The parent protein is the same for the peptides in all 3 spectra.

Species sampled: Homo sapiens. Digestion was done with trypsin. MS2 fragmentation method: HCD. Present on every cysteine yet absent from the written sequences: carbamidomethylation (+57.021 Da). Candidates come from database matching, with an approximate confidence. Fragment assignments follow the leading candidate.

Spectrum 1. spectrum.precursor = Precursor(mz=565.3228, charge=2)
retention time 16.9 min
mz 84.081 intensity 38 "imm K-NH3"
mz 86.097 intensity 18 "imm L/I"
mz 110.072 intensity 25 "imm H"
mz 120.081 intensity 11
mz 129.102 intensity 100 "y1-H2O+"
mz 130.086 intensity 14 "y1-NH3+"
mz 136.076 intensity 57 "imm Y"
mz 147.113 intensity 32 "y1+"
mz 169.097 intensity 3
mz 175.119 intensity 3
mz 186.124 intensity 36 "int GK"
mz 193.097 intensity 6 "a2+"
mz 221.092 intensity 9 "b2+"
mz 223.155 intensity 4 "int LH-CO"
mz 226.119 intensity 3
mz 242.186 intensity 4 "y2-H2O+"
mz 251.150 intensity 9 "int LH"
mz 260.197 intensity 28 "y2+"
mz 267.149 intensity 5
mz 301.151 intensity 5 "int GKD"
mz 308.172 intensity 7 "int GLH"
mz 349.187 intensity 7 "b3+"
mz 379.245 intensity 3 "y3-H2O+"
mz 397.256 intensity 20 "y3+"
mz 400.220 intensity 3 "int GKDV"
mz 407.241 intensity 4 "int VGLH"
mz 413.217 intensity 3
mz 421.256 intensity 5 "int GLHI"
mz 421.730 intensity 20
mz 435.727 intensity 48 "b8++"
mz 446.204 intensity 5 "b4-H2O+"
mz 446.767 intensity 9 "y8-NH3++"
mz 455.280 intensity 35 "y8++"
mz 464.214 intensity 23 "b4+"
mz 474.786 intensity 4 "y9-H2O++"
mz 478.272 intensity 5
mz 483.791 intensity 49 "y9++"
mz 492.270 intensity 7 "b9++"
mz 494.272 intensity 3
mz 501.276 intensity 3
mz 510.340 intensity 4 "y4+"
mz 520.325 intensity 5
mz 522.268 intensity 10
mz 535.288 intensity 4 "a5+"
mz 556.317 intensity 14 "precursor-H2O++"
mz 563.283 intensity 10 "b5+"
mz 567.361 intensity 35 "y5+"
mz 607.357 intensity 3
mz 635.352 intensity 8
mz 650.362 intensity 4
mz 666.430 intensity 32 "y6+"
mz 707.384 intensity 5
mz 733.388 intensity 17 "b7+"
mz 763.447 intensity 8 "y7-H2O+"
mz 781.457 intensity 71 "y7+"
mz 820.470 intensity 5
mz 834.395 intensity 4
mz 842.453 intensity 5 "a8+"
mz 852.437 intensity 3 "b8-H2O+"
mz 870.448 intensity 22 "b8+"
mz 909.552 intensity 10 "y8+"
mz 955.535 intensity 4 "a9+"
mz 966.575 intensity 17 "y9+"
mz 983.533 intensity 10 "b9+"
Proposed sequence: YGKDVGLHIK
How sure: 0.99

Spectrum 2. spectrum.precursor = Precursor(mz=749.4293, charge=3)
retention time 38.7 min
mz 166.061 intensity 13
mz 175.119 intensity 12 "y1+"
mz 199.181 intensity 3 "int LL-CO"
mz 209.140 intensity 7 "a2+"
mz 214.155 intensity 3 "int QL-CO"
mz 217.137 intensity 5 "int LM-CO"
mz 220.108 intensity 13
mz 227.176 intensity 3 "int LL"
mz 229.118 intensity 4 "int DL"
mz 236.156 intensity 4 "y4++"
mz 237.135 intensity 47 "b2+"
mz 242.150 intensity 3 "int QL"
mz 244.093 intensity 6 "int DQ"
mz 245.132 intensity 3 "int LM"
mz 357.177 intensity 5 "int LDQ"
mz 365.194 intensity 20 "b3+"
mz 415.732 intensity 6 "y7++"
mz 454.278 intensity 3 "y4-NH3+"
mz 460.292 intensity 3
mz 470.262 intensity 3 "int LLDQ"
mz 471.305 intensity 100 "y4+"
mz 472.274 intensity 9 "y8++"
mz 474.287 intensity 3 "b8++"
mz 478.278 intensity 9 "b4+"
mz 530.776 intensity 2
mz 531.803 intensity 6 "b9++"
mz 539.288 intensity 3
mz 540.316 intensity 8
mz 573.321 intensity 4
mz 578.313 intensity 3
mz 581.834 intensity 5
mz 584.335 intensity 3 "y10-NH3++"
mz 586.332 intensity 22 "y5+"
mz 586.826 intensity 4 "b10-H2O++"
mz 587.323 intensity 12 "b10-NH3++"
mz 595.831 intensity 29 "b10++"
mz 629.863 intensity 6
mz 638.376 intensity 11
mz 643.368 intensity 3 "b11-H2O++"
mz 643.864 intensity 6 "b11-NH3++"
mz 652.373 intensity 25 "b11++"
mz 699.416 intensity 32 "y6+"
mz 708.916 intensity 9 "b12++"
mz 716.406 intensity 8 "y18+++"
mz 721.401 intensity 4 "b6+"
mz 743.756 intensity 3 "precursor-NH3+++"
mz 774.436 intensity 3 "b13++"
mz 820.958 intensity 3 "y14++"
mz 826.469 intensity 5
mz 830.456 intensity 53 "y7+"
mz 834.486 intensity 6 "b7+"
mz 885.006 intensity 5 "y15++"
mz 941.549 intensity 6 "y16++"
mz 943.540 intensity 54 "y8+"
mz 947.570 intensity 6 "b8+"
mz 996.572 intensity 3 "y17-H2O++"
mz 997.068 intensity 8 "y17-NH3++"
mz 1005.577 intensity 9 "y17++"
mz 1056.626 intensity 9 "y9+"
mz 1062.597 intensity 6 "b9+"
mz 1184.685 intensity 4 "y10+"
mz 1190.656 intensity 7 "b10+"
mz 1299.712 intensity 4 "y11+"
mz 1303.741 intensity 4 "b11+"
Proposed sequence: VHQLKDLLDQILMLDPAKR
How sure: 0.99

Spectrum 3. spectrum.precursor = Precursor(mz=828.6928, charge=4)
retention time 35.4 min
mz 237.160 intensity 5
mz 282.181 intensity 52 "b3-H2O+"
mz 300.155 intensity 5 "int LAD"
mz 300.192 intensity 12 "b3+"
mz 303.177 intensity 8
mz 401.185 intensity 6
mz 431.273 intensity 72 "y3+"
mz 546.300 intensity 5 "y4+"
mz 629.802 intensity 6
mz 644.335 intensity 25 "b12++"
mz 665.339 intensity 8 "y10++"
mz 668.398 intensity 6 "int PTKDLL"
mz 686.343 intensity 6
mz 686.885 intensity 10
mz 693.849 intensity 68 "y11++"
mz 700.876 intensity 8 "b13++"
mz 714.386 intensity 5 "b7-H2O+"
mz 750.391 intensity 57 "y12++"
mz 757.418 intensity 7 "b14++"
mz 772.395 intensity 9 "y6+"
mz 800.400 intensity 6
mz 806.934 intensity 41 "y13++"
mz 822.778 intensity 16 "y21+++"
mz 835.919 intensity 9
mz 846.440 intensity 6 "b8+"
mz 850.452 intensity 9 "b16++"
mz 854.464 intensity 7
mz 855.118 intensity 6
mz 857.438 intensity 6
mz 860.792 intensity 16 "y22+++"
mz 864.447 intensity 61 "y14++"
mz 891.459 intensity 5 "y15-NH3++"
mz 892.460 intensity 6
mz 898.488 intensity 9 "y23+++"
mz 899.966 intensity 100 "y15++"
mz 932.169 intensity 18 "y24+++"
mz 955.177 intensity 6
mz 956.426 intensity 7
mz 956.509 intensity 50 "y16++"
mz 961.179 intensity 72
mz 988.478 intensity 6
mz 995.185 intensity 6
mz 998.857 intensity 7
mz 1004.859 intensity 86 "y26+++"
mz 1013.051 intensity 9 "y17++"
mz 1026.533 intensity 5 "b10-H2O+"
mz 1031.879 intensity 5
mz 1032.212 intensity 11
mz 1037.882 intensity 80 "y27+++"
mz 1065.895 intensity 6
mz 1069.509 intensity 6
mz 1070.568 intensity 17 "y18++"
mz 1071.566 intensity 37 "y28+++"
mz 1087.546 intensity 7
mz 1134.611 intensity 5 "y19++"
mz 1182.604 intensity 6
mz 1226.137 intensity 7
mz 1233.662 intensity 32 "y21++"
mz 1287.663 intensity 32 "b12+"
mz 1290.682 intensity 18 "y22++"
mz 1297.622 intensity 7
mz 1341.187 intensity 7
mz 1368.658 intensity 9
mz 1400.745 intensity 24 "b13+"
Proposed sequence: VTVMSTINPTKDLLADLIGCQRLPEDQRK
How sure: 0.99

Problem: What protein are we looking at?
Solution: Serine/threonine-protein kinase PRP4 homolog (PRP4K, Q13523).

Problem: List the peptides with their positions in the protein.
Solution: YGKDVGLHIK (781-790), VTVMSTINPTKDLLADLIGCQRLPEDQRK (943-971), VHQLKDLLDQILMLDPAKR (973-991).

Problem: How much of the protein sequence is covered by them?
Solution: The peptides include 58 of the 1007 residues of the protein (6%).